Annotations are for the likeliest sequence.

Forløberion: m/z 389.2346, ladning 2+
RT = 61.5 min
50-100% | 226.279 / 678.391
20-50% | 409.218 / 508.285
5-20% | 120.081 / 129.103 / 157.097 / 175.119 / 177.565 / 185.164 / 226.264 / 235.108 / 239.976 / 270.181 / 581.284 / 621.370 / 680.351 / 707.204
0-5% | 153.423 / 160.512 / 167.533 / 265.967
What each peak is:
ion	m/z
y1	175.119
y3	409.218
y4	508.285
y5	621.370
y6	678.391
b2	157.097
b3	270.181
a2	129.103
internal-SF	235.108
Imm-F	120.081
Proposed sequence: VGLVSFR
How sure: 0.99
PTMs: none
Elemental formula: C36H60N10O9
Bond coverage: 5 of 6
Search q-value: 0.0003
Species: Chlamydomonas reinhardtii
Precursor neutral mass: 776.455 Da

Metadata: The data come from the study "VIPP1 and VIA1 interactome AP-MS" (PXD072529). Organisms in this study: Synechocystis sp. PCC 6803 and Chlamydomonas reinhardtii. The sample was digested using trypsin. Fragmentation type: HCD.